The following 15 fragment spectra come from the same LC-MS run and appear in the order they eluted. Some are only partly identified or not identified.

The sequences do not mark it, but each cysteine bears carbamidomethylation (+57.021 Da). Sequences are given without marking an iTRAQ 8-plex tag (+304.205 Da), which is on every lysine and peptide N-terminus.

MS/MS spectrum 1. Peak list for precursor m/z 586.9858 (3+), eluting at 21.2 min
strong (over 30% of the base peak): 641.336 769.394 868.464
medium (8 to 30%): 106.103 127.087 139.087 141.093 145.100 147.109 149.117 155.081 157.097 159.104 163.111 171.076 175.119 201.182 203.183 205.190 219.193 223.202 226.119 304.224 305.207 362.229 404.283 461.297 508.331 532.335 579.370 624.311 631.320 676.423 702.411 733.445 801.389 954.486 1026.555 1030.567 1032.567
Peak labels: -
Sequences that fit: no reliable match

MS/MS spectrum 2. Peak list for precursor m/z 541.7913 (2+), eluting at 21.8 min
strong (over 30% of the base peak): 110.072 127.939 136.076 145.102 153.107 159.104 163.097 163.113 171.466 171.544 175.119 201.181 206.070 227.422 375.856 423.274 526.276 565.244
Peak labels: -
Sequences that fit: unidentified

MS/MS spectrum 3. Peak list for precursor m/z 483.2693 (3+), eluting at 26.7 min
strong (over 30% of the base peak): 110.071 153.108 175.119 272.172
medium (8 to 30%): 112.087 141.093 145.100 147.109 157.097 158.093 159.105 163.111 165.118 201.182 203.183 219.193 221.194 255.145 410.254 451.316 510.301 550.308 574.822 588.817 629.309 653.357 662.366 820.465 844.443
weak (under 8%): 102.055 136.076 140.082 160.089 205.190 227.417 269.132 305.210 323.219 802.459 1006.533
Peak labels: {"175.119": "y1 +R", "272.172": "y2 +P", "629.309": "y5 +PME", "410.254": "b5²⁺", "588.817": "b8²⁺ +PME", "158.093": "y1-NH3", "255.145": "y2-NH3", "102.055": "immonium E", "112.087": "immonium R-NH3"}
Sequences that fit:
1. TSGLRPMEPR [0.80]

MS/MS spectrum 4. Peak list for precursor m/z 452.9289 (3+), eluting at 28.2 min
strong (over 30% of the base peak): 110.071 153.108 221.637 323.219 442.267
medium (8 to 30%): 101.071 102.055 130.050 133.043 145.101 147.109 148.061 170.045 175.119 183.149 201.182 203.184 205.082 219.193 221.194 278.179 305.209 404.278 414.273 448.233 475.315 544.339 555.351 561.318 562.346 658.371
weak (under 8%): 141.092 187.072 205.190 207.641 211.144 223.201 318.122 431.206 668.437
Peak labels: {"175.119": "y1 +R", "448.233": "y3 +LC", "561.318": "y4 +I", "658.371": "y5 +P", "404.278": "b1 +V", "475.315": "b2 +A", "562.346": "b3 +S", "318.122": "y2-NH3", "431.206": "y3-NH3", "544.339": "b3-H2O", "110.071": "immonium H", "133.043": "immonium C(cam)"}
Sequences that fit:
1. VASHPILCR [0.98]
Mods: only the fixed ones
Share of listed intensity explained: 34%
Order not fixed by the main ion series: L7-C8

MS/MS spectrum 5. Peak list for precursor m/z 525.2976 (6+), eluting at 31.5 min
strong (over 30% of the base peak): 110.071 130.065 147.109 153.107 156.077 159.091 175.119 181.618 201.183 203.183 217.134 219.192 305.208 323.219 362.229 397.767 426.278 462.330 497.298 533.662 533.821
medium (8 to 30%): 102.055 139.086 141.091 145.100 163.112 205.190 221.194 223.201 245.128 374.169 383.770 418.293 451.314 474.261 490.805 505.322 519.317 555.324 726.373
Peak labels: -
Sequences that fit: not identified

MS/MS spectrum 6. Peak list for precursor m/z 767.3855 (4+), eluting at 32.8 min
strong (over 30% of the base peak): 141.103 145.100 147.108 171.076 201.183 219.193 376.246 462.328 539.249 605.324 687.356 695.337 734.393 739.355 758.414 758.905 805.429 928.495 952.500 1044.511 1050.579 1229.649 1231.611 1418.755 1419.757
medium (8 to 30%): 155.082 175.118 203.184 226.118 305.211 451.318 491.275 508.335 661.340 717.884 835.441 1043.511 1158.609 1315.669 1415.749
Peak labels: -
Sequences that fit: unassigned

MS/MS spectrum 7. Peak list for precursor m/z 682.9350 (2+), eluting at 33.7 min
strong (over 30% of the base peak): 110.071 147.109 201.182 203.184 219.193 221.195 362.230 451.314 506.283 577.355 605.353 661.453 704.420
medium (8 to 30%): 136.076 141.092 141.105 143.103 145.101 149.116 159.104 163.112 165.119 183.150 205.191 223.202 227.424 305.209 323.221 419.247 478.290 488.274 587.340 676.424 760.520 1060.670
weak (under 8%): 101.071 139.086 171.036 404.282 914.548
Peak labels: {"451.314": "y1 +K", "661.453": "y3 +PI", "760.520": "y4 +V", "362.230": "b1 +G", "419.247": "b2 +G", "506.283": "b3 +S", "605.353": "b4 +V", "704.420": "b5 +V", "914.548": "b7 +PI", "488.274": "b3-H2O", "587.340": "b4-H2O", "478.290": "a3", "577.355": "a4", "676.424": "a5", "305.209": "cleaved tag"}
Sequences that fit:
1. GGSVVPIK [0.90]
Mods: only the fixed ones
Share of listed intensity explained: 51%
Protein match: Glucosidase alpha, neutral C (GANC, A0A452FV71)
Location: 738-745
Order not fixed by the main ion series: P6-I7

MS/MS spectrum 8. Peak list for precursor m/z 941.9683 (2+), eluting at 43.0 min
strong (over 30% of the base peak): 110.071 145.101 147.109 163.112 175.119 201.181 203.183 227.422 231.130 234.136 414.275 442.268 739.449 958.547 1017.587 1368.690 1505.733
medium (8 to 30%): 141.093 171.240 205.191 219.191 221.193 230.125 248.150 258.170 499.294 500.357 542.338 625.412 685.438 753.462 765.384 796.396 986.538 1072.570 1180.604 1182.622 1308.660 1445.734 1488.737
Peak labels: -
Sequences that fit: unidentified

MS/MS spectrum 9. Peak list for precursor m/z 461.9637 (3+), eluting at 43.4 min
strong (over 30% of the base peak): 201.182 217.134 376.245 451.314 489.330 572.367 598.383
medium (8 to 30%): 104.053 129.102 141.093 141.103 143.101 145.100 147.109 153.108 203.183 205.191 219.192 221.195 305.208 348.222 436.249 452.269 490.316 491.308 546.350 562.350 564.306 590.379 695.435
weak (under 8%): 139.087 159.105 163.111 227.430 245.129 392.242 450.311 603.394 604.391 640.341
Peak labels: {"451.314": "y1 +K", "598.383": "y2 +F", "695.435": "y3 +P", "348.222": "y3²⁺", "376.245": "b1 +A", "489.330": "b2 +L", "590.379": "b3 +T", "572.367": "b3-H2O", "217.134": "PF-CO internal", "245.129": "PF internal", "305.208": "cleaved tag"}
Sequences that fit:
1. ALTVPFK [0.55]
2. AITVPFK [0.30]

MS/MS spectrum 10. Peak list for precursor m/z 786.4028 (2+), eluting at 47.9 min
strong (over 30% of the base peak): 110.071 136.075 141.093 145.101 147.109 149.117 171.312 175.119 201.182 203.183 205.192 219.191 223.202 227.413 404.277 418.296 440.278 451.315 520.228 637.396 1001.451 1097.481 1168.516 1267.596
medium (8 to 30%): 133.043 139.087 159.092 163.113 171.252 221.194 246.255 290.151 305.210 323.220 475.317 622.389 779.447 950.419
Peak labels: {"175.119": "y1 +R", "520.228": "y4 +QGC", "950.419": "y8", "1097.481": "y9 +F", "1168.516": "y10 +A", "404.277": "b1 +V", "475.317": "b2 +A", "622.389": "b3 +F", "290.151": "AFA internal", "133.043": "immonium C(cam)", "305.210": "cleaved tag"}
Sequences that fit:
1. VAFAMLDQGCR [0.70]

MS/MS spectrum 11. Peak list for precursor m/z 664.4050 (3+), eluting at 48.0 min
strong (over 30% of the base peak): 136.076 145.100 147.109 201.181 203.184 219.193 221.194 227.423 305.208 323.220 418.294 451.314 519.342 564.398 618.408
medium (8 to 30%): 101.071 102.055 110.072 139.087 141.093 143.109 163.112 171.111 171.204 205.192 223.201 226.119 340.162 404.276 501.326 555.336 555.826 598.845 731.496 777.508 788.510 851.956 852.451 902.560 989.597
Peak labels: {"451.314": "y1 +K", "564.398": "y2 +L", "777.508": "y4 +NV", "418.294": "b1 +L", "519.342": "b2 +T", "618.408": "b3 +V", "731.496": "b4 +L", "788.510": "b5 +G", "902.560": "b6 +N", "989.597": "b7 +S", "501.326": "b2-H2O", "101.071": "immonium Q", "305.208": "cleaved tag"}
Sequences that fit:
1. LTVLGNSPQNVLK [0.99]
Mods: only the fixed ones
Share of listed intensity explained: 37%
Order not fixed by the main ion series: P8-Q9, N10-V11

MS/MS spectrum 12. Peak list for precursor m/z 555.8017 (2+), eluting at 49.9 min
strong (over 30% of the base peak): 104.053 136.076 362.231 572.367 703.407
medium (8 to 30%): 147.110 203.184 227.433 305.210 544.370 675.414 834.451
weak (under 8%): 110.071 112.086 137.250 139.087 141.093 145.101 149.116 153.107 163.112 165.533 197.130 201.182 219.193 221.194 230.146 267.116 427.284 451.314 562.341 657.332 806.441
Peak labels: -
Sequences that fit: unidentified

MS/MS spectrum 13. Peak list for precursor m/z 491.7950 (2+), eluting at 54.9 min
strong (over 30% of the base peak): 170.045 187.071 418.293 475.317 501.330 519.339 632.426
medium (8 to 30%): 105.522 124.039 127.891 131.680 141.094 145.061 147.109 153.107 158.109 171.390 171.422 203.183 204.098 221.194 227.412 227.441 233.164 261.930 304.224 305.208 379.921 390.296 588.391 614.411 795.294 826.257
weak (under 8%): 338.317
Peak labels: -
Sequences that fit: no reliable match

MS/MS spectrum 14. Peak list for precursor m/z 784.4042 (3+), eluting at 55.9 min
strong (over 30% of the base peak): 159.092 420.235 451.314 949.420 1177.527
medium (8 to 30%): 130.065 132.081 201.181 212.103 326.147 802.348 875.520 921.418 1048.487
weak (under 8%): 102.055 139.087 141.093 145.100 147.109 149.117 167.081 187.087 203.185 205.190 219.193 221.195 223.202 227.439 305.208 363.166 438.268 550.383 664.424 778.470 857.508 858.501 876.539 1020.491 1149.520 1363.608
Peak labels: -
Sequences that fit: no peptide assigned

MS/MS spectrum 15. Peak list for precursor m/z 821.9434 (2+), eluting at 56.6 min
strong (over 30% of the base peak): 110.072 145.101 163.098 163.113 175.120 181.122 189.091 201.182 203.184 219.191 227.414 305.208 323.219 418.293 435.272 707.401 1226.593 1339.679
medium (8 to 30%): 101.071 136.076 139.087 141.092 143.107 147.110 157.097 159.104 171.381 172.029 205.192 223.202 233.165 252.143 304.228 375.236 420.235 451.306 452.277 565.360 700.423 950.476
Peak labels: -
Sequences that fit: not identified

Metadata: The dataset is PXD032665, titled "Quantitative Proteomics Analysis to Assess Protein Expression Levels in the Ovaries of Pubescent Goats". Species sampled: Capra hircus. Proteolytic enzyme: trypsin. Mass spectrometer used: Q Exactive HF.